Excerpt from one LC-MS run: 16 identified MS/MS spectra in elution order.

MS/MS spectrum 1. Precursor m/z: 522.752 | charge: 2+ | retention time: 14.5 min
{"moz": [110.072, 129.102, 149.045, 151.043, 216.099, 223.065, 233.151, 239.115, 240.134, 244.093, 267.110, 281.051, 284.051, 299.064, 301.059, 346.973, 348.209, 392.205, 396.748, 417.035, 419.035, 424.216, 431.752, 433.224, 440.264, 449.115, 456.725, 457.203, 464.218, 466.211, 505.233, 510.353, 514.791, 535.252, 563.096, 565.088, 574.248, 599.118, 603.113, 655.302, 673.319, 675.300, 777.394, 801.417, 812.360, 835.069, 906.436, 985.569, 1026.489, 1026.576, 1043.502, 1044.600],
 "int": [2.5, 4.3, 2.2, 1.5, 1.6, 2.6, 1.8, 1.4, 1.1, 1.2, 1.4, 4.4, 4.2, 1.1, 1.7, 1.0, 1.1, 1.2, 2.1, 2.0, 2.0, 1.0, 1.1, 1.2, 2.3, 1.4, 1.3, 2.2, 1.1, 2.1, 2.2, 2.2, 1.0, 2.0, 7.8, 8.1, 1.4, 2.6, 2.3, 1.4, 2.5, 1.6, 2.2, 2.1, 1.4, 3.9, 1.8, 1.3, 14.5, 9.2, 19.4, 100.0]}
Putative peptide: NEKSDTHTL [strong]
Source protein: Protein-S-isoprenylcysteine O-methyltransferase (ICMT, O60725); Location: 191-199
Peak assignments:
110.072  imm H
673.319  y6
457.203  b8++
801.417  y7
233.151  y2
675.300  b6
216.099  a2
655.302  y6-H2O
812.360  b7
574.248  b5
456.725  y8-H2O++
244.093  b2
392.205  y7-H2O++

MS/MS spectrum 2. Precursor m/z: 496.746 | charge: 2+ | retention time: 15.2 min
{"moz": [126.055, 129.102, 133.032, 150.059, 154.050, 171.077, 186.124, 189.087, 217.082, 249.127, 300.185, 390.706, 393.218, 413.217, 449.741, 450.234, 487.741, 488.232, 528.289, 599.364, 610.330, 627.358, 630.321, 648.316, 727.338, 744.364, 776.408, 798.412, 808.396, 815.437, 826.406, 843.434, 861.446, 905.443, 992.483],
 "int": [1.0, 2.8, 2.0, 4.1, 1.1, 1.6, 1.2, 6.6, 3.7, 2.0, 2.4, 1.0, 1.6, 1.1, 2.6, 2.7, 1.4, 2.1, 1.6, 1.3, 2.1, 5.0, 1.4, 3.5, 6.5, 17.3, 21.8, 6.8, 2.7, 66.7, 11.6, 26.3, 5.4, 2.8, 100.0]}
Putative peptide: SEKRENVM [very strong]
Source protein: Monoacylglycerol lipase ABHD2 (ABHD2, P08910); Location: 360-367
Peak assignments:
992.483  precursor
815.437  a7
843.434  b7
776.408  y6
744.364  b6
826.406  b7-NH3
189.087  a2
727.338  b6-NH3
150.059  y1
217.082  b2
648.316  y5
905.443  y7
488.232  precursor-NH3++
249.127  y2
528.289  int. KREN
487.741  precursor-H2O++
630.321  b5
413.217  b7-H2O++

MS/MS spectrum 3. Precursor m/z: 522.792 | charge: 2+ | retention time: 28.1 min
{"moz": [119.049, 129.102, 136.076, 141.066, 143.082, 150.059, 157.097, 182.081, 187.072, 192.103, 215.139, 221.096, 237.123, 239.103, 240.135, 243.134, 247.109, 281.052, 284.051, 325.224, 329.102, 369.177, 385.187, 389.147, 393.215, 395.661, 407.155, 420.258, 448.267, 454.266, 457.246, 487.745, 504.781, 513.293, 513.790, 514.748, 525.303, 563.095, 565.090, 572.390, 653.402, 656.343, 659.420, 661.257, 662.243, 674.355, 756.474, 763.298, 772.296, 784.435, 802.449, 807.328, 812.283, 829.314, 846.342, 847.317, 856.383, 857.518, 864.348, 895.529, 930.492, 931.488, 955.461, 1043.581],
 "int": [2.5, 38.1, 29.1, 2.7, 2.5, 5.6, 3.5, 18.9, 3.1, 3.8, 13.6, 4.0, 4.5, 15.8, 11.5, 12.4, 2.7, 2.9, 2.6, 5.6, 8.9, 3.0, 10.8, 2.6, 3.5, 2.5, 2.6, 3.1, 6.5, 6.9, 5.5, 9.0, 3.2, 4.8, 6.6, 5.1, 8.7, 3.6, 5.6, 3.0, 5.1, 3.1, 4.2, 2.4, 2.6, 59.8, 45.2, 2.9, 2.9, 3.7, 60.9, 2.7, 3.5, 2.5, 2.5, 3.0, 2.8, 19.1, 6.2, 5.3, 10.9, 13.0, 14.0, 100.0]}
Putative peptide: IEKPVKEAM [very strong]
Source protein: Polyunsaturated fatty acid 5-lipoxygenase (ALOX5, P09917); Location: 627-635
Peak assignments:
802.449  y7
674.355  y6
215.139  a2
931.488  y8
243.134  b2
525.303  int. PVKEA
454.266  int. EKPV
513.790  precursor-H2O++
448.267  b8++
150.059  y1
325.224  int. KPV
457.246  y8-H2O++
895.529  b8
221.096  y2
784.435  y7-H2O
393.215  y7-NH3++
656.343  y6-H2O

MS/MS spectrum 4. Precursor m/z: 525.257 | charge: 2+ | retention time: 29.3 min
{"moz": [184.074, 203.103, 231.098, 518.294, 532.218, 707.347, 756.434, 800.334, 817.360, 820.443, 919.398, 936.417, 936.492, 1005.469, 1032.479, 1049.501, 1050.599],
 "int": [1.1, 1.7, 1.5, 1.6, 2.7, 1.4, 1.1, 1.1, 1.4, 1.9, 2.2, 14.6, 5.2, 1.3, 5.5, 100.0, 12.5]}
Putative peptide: REMDRETL [strong]
Source protein: T-complex protein 1 subunit zeta (CCT6A, P40227); Location: 141-148
Peak assignments:
1049.501  precursor
532.218  b4
518.294  y4
817.360  b6
800.334  b6-NH3

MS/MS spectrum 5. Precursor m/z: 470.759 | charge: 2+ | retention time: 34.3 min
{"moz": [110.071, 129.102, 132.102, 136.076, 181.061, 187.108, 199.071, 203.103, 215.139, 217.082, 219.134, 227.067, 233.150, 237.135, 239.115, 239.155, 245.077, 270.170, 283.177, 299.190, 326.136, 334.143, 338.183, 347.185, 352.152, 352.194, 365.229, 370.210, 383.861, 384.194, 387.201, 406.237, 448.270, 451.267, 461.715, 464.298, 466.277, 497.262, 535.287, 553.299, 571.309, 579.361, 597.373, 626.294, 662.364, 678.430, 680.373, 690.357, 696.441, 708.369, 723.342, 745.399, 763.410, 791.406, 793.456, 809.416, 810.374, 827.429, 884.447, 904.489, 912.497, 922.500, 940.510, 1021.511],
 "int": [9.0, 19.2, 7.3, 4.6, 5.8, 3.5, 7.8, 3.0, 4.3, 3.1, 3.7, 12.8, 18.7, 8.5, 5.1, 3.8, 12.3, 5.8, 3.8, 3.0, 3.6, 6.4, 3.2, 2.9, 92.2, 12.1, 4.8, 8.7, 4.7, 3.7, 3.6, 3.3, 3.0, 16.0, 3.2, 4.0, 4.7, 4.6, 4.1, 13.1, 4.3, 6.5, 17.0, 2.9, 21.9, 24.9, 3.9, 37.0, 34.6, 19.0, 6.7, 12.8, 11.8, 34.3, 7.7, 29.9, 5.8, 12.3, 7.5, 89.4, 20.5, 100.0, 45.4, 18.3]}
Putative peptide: EDVKVHTL [very strong]
Source protein: DmX-like protein 2 (DMXL2, Q8TDJ6); Location: 2249-2256
Peak assignments:
940.510  precursor
690.357  b6-H2O
696.441  y6
791.406  b7-H2O
809.416  b7
678.430  y6-H2O
708.369  b6
233.150  y2
597.373  y5
451.267  y4-H2O
553.299  b5-H2O
227.067  b2-H2O
245.077  b2
352.194  y3-H2O
110.071  imm H
370.210  y3
793.456  y7-H2O
132.102  y1
579.361  y5-H2O
365.229  int. KVH
466.277  int. KVHT
215.139  y2-H2O
571.309  b5
464.298  int. VKVH
680.373  a6
326.136  b3-H2O
406.237  y7++
338.183  int. VHT
217.082  a2
299.190  y5++

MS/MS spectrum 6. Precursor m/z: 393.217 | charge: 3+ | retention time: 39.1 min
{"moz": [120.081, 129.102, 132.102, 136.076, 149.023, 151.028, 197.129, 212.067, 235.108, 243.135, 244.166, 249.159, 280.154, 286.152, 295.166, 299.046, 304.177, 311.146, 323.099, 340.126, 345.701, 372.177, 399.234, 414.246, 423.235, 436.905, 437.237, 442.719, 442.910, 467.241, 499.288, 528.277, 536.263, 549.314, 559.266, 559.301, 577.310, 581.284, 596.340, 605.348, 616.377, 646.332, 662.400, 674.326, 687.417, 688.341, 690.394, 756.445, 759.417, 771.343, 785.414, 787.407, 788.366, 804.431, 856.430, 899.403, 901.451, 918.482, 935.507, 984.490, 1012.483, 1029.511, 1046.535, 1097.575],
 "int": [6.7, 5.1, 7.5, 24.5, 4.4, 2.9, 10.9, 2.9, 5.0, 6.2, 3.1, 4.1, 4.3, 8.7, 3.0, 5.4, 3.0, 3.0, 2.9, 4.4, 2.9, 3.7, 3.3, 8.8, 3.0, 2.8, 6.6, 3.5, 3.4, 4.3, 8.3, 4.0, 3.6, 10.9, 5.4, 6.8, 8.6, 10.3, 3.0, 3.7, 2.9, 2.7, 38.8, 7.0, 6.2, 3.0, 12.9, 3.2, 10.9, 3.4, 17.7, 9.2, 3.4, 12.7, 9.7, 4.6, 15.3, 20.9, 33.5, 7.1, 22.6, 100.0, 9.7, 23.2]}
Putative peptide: REKYINNQL [very strong]
Source protein: Intraflagellar transport protein 57 homolog (IFT57, Q9NWB7); Location: 303-311
Peak assignments:
1029.511  b8-NH3
662.400  a5
136.076  imm Y
918.482  b7
901.451  b7-NH3
690.394  b5
804.431  b6
549.314  a4
1046.535  b8
787.407  b6-NH3
414.246  b3
286.152  b2
577.310  b4
132.102  y1
559.301  b4-H2O
243.135  y2-NH3
280.154  b4-H2O++
345.701  b5++

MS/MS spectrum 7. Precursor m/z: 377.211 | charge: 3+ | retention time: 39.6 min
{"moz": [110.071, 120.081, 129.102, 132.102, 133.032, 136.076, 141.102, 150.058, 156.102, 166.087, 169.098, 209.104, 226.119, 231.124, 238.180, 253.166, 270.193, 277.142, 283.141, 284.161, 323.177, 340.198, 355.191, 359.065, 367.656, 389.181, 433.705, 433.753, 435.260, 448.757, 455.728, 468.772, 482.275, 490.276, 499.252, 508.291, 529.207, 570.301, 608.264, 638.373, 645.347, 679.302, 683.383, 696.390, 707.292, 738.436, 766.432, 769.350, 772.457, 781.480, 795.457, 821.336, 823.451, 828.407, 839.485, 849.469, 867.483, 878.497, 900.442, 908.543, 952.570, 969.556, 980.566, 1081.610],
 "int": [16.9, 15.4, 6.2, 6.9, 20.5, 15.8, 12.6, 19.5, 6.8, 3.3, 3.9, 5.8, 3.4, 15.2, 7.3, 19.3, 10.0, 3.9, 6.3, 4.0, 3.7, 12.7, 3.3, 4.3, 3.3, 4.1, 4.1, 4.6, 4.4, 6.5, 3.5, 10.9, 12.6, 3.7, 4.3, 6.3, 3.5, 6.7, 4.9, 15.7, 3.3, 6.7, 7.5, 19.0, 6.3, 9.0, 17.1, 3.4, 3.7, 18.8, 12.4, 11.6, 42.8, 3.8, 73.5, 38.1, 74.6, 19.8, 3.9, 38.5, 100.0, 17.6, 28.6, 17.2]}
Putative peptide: IRPDRQTLM [very strong]
Peak assignments:
952.570  a8
867.483  b7
839.485  a7
849.469  b7-H2O
980.566  b8
150.058  y1
253.166  b2-NH3
766.432  b6
638.373  b5
482.275  b4
270.193  b2
738.436  a6

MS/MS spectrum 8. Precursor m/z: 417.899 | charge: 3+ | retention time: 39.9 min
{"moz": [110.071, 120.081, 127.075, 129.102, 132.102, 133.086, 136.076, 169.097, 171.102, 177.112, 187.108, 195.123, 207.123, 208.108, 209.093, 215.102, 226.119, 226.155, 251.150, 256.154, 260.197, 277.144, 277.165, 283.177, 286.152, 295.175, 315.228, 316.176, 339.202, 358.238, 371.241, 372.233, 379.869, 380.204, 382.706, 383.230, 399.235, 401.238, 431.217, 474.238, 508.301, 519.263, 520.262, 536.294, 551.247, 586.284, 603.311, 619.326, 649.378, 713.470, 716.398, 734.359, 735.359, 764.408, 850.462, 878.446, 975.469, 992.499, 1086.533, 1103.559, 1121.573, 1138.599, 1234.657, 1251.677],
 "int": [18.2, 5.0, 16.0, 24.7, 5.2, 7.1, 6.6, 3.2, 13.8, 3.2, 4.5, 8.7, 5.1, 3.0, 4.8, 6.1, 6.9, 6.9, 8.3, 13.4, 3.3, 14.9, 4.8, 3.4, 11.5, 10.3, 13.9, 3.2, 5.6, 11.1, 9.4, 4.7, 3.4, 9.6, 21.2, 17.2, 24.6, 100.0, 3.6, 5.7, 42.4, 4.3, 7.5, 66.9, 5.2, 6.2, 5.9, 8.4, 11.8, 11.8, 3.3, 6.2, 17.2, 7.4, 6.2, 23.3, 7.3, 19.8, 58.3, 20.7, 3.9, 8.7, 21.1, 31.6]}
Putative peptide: RELHLDNNKL [very strong]
Peak assignments:
536.294  b4
508.301  a4
1251.677  precursor
399.235  b3
878.446  b7
382.706  b6++
1103.559  b9-NH3
992.499  b8
110.071  imm H
649.378  b5
286.152  b2
371.241  a3
764.408  b6
975.469  b8-NH3
586.284  y5-NH3
603.311  y5
132.102  y1
519.263  b4-NH3
431.217  b7-NH3++
260.197  y2
716.398  y6

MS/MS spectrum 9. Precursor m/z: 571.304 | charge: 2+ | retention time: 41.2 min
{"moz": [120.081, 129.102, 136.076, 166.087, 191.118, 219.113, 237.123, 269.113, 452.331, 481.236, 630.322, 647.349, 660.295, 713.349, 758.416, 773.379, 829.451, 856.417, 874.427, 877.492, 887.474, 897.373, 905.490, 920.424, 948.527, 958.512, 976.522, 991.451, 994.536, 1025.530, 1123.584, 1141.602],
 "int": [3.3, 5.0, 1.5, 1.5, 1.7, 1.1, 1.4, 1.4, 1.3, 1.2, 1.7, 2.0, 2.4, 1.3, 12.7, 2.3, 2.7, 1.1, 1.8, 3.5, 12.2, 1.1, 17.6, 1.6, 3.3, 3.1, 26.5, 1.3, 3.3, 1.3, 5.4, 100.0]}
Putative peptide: REKSEKFAF [very strong]
Source protein: Endoplasmin (HSP90B1, P14625); Location: 70-78
Peak assignments:
1141.602  precursor
976.522  b8
905.490  b7
758.416  b6
887.474  b7-H2O
877.492  a7
120.081  imm F
948.527  a8
958.512  b8-H2O
630.322  b5
166.087  y1
237.123  y2
219.113  y2-H2O

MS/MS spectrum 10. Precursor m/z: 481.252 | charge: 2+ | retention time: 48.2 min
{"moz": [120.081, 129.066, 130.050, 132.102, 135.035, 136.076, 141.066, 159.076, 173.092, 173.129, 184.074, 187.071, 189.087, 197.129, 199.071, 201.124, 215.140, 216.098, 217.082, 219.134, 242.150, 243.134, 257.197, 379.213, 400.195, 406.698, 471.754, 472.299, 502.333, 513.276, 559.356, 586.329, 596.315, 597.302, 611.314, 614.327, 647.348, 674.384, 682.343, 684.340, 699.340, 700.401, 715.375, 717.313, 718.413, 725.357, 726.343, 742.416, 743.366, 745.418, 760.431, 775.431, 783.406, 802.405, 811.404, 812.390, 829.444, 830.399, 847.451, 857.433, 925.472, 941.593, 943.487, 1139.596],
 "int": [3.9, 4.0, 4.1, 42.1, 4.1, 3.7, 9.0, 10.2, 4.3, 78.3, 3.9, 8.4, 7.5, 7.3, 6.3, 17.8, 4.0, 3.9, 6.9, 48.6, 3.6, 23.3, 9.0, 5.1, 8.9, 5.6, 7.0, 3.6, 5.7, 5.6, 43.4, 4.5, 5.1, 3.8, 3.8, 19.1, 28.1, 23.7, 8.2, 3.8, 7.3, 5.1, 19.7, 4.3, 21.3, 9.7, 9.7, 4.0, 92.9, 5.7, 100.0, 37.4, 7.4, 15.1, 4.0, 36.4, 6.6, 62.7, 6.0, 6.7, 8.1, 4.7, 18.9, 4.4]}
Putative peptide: NERLTESL [very strong]
Source protein: BET1 homolog (BET1, O15155); Location: 32-39
Peak assignments:
743.366  b6
830.399  b7
219.134  y2
132.102  y1
812.390  b7-H2O
718.413  y6
715.375  a6
614.327  b5
201.124  y2-H2O
802.405  a7
725.357  b6-H2O
726.343  b6-NH3
400.195  b3
189.087  int. ES-CO
197.129  int. LT-H2O
217.082  int. ES
829.444  y7-H2O
199.071  int. ES-H2O
847.451  y7
406.698  b7-H2O++
513.276  b4
596.315  b5-H2O
700.401  y6-H2O
586.329  a5
215.140  int. LT
216.098  a2
597.302  b5-NH3

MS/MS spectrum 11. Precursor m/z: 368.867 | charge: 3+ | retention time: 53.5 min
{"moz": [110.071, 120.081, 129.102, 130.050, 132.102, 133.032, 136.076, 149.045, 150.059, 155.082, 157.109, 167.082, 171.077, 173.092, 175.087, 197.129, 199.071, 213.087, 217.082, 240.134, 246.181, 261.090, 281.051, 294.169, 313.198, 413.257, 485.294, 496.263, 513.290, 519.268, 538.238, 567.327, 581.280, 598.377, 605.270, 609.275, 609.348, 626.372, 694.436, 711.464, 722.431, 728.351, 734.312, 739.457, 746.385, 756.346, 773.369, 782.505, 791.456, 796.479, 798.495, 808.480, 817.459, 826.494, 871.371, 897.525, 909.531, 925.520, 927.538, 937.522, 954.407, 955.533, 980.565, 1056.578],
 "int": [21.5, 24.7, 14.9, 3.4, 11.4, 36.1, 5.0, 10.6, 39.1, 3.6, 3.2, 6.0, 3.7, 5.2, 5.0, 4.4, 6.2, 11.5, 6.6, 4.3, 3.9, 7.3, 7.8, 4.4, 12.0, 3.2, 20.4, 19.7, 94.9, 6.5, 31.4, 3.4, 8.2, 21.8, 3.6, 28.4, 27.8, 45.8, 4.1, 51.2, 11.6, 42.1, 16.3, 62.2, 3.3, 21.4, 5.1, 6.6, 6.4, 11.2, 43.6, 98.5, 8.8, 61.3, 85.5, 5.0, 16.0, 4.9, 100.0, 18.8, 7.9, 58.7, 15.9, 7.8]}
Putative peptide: RRAEILSEM [very strong]
Source protein: 2'-5'-oligoadenylate synthase 3 (OAS3, Q9Y6K5); Location: 93-101
Peak assignments:
927.538  a8
808.480  b7-H2O
513.290  b4
739.457  b6
826.494  b7
955.533  b8
711.464  a6
626.372  b5
798.495  a7
150.059  y1
609.348  b5-NH3
598.377  a5
485.294  a4
496.263  b4-NH3
937.522  b8-H2O
722.431  b6-NH3
261.090  y2-H2O
217.082  int. SE
199.071  int. SE-H2O
157.109  b2++
Probable second peptide in the scan: HERDAFDTL (3+, m/z 368.51): y1 132.102, b4 538.238, b5 609.275, b6 756.346, b7 871.371

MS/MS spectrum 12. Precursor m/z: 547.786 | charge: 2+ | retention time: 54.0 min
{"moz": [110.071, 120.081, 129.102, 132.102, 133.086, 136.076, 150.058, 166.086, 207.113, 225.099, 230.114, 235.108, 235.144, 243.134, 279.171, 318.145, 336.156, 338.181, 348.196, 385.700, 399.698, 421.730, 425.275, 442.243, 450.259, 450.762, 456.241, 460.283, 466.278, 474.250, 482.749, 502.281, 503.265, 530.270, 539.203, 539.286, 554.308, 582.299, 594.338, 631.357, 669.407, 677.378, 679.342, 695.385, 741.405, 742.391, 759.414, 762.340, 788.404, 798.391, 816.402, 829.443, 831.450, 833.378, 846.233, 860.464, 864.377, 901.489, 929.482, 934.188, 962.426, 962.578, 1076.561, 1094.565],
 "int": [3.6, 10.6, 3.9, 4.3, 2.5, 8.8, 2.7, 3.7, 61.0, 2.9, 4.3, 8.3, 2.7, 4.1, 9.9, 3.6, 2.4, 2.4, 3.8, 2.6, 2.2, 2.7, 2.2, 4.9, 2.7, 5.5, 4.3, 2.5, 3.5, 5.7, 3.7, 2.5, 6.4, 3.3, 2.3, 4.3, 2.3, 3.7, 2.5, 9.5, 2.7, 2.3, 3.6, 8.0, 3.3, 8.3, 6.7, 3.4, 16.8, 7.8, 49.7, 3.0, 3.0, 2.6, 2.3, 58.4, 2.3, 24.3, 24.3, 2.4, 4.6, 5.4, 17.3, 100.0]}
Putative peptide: SFTQKSHLF [very strong]
Source protein: Zinc finger protein 175 (ZNF175, Q9Y473); Location: 287-295
Peak assignments:
1094.565  precursor
207.113  a2
860.464  y7
816.402  b7
929.482  b8
901.489  a8
788.404  a7
120.081  imm F
279.171  y2
631.357  y5
235.108  b2
742.391  y6-NH3
798.391  b7-H2O
759.414  y6
503.265  y4
456.241  b8-H2O++
230.114  int. TQ
166.086  y1
679.342  b6
318.145  b3-H2O
110.071  imm H
466.278  int. KSHL
741.405  y6-H2O
225.099  int. SH
421.730  y7-H2O++
338.181  int. SHL
336.156  b3
399.698  b7-H2O++

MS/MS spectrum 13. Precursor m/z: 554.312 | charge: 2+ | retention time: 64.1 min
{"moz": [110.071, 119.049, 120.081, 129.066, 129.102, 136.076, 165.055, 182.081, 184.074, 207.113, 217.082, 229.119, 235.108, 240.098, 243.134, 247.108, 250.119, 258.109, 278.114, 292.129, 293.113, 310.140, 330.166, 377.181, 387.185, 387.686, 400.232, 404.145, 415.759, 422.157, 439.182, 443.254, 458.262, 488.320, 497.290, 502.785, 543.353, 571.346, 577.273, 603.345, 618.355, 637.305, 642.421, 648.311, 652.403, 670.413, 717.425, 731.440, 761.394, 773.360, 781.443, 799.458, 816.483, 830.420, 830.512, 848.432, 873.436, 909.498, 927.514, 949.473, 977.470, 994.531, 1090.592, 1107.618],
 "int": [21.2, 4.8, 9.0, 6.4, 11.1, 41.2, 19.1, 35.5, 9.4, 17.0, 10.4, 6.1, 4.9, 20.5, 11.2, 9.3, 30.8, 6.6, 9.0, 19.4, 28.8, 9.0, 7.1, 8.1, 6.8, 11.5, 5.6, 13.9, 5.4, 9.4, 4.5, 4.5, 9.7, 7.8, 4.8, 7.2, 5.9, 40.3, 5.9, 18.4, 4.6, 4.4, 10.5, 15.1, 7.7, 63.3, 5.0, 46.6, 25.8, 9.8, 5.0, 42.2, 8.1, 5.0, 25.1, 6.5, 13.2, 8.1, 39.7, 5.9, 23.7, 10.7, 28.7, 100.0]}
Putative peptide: NYVKDLSRL [very strong]
Peak assignments:
1107.618  precursor
731.440  y6
136.076  imm Y
250.119  a2
830.512  y7
603.345  y5
278.114  b2
377.181  b3
488.320  y4
415.759  y7++
497.290  y8++
Probable second peptide in the scan: KSELLVEQY (2+, m/z 554.80): y1 182.081, y2 310.140, y3 439.182, b4 458.262, b5 571.346, b6 670.413, b7 799.458, b8 927.514

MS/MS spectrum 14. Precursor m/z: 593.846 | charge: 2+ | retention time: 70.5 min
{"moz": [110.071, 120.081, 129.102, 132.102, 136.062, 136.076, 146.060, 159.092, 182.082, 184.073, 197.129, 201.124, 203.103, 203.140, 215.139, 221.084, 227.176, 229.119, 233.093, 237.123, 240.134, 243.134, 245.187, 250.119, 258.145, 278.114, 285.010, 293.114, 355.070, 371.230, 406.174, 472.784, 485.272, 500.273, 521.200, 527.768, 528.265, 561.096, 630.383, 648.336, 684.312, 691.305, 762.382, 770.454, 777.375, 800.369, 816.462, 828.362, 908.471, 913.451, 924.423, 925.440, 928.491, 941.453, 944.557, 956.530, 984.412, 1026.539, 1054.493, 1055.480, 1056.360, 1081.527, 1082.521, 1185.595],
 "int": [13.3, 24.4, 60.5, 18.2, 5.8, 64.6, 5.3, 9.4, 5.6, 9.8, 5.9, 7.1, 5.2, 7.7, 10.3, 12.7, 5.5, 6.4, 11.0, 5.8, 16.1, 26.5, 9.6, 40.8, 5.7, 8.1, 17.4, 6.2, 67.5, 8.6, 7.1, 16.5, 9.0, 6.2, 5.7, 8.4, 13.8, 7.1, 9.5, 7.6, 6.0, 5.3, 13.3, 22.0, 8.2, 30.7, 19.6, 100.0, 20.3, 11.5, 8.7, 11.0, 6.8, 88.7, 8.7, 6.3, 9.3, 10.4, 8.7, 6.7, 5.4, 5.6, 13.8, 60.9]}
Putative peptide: LEKWIQEKL [strong]
Source protein: Spectrin alpha chain, non-erythrocytic 1 (SPTAN1, Q13813); Location: 56-64
Peak assignments:
243.134  b2
816.462  y6
132.102  y1
472.784  y7++
215.139  a2
630.383  y5
159.092  imm W
944.557  y7
371.230  b3
500.273  y4-NH3
Probable second peptide in the scan: NYNEKIYEL (2+, m/z 593.29): b2 278.114, b4 521.200, b6 762.382, y7 908.471, b7 925.440

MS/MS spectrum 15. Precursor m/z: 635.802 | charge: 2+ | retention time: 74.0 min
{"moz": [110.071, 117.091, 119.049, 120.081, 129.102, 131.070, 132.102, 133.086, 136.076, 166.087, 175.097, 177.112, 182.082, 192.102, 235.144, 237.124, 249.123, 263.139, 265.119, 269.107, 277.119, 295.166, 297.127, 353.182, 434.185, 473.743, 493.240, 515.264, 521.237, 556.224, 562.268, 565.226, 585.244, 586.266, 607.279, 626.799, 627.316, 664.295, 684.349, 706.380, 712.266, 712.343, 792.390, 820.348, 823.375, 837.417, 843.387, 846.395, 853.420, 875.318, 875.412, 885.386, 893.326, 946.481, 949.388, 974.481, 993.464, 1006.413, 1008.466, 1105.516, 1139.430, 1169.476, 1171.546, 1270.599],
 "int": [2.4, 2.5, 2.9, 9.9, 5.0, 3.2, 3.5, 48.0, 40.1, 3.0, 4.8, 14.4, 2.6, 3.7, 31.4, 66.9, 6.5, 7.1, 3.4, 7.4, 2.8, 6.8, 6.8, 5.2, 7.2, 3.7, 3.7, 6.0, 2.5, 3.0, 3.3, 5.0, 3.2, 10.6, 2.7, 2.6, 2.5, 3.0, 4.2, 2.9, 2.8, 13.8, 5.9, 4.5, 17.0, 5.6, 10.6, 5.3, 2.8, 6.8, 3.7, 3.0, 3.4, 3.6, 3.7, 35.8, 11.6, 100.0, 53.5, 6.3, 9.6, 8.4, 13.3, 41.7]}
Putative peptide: VYSEKVMHMF [very strong]
Source protein: Unconventional myosin-XVIIIa (MYO18A, Q92614); Location: 453-462
Peak assignments:
1008.466  y8
1270.599  precursor
136.076  imm Y
974.481  b8
235.144  a2
586.266  y9++
120.081  imm F
434.185  y3
263.139  b2
297.127  y2
1105.516  b9
792.390  y6
837.417  b7
565.226  y4
946.481  a8
664.295  y5
166.087  y1
706.380  b6
626.799  precursor-H2O++
110.071  imm H

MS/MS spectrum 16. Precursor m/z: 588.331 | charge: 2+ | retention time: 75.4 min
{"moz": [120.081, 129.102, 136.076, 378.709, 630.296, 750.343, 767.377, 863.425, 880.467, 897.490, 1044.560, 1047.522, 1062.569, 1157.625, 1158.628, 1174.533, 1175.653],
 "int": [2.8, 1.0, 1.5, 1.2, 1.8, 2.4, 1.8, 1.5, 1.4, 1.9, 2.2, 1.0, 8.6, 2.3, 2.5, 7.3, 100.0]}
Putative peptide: RERENVLFL [strong]
Source protein: Ensconsin (MAP7, Q14244); Location: 298-306
Peak assignments:
1175.653  precursor
120.081  imm F
1044.560  b8
897.490  b7
767.377  b6-NH3
880.467  b7-NH3

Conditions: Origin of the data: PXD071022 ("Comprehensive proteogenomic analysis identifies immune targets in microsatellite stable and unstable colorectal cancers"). Biological source: Homo sapiens. Recorded for this sample: material: primary tumor tissue (large intestine); clinical group: colorectal adenocarcinoma; extract: HLA class I peptides (W6/32 immunoprecipitation). The samples were not digested with a protease. The instrument in this experiment was Orbitrap Ascend.